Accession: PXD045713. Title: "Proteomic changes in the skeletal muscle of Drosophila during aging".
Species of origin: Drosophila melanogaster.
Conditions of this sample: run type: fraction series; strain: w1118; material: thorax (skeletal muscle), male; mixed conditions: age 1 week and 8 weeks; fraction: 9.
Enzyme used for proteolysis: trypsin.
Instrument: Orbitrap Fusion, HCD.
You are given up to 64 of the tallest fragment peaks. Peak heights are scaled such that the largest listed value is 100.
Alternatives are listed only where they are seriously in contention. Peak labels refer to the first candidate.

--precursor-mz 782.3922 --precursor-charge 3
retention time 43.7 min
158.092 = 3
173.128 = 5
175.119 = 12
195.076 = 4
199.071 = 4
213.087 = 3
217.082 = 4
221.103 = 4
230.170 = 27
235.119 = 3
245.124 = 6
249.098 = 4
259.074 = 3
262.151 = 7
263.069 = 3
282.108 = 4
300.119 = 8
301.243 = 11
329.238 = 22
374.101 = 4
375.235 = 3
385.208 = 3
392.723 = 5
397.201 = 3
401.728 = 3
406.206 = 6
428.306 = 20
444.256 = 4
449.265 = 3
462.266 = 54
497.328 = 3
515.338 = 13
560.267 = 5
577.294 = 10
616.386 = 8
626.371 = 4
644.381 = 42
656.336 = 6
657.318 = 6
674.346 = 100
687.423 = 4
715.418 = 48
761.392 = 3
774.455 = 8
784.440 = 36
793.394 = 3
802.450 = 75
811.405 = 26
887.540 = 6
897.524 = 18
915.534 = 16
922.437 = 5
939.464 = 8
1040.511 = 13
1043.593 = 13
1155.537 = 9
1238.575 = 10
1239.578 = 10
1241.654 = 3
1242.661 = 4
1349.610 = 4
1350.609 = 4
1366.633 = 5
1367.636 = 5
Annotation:
158.092 → y1-NH3
175.119 → y1
199.071 → SE-H2O internal
213.087 → PD internal
217.082 → SE internal
230.170 → intact tag
235.119 → HP internal
245.124 → y2-NH3
262.151 → y2
263.069 → M(ox)D internal
282.108 → PDS-H2O internal
300.119 → PDS internal
301.243 → a1
329.238 → b1
375.235 → y3
397.201 → y7-H2O²⁺
406.206 → y7²⁺
428.306 → b2
444.256 → y4-H2O
462.266 → y4
497.328 → b3-H2O
515.338 → b3
560.267 → y5-NH3
577.294 → y5
616.386 → a4
626.371 → b4-H2O
644.381 → b4
656.336 → y6-H2O
657.318 → y6-NH3
674.346 → y6
687.423 → a5
715.418 → b5
774.455 → a6
784.440 → b6-H2O
793.394 → y7-H2O
802.450 → b6
811.405 → y7
887.540 → a7
897.524 → b7-H2O
915.534 → b7
922.437 → y8-NH3
939.464 → y8
1040.511 → y9
1043.593 → b8
1155.537 → y10
1238.575 → y11-CH4SO
1239.578 → y11-CH4SO isotope
1241.654 → b10-CH4SO
1242.661 → b10-CH4SO isotope
1366.633 → y12-CH4SO
1367.636 → y12-CH4SO isotope
Hits:
1. (tmt)-VVSEASIQM(ox)DTQHPDSISR (prob. 0.99)
Mods: a TMT 6/10/11-plex tag on the N-terminus and oxidation on M9
Formula: C94[13C]4H162N27[15N]O36S
Theoretical neutral mass: 2344.1532 Da
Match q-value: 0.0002
Source protein: Titin (sls, Q9I7U4)
Protein's organism: Drosophila melanogaster
Observed mass: 2344.155 Da
Order not shown by the fragments: none